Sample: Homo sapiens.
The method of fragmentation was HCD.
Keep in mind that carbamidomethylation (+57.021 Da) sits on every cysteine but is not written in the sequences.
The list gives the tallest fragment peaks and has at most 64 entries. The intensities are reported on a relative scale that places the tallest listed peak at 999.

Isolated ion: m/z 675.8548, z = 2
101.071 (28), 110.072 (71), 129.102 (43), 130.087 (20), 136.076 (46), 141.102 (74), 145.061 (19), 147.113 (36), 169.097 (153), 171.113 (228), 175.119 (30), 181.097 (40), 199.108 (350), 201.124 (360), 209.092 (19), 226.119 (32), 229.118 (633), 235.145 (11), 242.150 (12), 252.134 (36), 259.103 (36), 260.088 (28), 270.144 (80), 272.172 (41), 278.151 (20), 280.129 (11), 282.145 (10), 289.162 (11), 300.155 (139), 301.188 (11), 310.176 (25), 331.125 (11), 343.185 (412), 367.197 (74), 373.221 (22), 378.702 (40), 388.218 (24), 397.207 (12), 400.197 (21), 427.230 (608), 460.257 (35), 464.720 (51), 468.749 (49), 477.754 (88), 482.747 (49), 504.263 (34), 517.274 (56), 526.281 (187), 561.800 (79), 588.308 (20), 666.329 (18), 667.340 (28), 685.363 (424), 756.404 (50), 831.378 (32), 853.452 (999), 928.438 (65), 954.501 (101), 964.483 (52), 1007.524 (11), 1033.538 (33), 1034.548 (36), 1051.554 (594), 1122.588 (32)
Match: DLAPTPAPQSTPR
How sure: very strong
Matched intensity: 88%
Neutral mass: 1349.695 Da
Peak identities:
- 101.071: immonium Q
- 141.102: int. AP-CO
- 169.097: int. AP
- 171.113: int. PT-CO
- 175.119: y1
- 181.097: int. PT-H2O
- 199.108: int. PT
- 201.124: a2
- 226.119: int. PQ
- 229.118: b2
- 252.134: int. APT-H2O
- 270.144: int. APT
- 272.172: y2
- 282.145: b3-H2O
- 300.155: b3
- 343.185: y6++
- 367.197: int. APTP
- 373.221: y3
- 378.702: y7++
- 397.207: b4
- 427.230: y8++
- 468.749: y9-H2O++
- 477.754: y9++
- 517.274: y10-H2O++
- 526.281: y10++
- 561.800: y11++
- 588.308: y5
- 667.340: p-NH3++
- 685.363: y6
- 756.404: y7
- 853.452: y8
- 954.501: y9
- 1033.538: y10-H2O
- 1034.548: y10-H2O M+1
- 1051.554: y10
- 1122.588: y11